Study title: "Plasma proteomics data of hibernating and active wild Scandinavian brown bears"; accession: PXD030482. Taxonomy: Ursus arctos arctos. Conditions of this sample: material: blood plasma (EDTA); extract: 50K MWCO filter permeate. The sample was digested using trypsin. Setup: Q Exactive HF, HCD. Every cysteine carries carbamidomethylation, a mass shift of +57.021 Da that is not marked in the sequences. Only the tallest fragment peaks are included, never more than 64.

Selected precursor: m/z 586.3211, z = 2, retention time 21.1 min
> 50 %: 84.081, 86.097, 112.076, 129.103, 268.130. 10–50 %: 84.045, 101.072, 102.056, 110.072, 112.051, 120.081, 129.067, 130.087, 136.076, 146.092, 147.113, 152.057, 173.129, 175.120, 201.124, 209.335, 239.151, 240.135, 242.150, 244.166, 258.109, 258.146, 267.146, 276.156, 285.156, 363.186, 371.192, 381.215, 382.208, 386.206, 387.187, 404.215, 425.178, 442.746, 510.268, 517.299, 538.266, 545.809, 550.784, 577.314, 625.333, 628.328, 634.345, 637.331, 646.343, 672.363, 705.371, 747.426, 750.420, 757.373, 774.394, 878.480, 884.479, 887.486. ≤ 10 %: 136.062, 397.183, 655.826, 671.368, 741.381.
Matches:
1. (fo)-QKLQELQEK (prob. 0.70)
2. QK(fo)LQELQEK (prob. 0.20)
The doubt is over which residue is modified.
Observed mass: 1170.628 Da
Peaks accounted for, assuming the first: 84.045 = imm(E-18), 84.081 = imm(K-17), 86.097 = imm(L/I), 101.072 = imm(Q), 102.056 = imm(E), 129.067 = a(1), 129.103 = y(1)-18, 130.087 = y(1)-17, 147.113 = y(1), 242.150 = internal LQ, 258.109 = internal QE, 258.146 = y(2)-18, 267.146 = b(2)-18, 268.130 = b(2)-17, 276.156 = y(2), 285.156 = b(2), 371.192 = internal LQE, 381.215 = b(3)-17, 386.206 = y(3)-18, 387.187 = y(3)-17, 404.215 = y(3), 517.299 = y(4), 577.314 = p-18(2+), 628.328 = y(5)-18, 637.331 = b(5)-18, 646.343 = y(5), 750.420 = b(6)-18, 757.373 = y(6)-17, 774.394 = y(6), 878.480 = b(7)-18, 887.486 = y(7)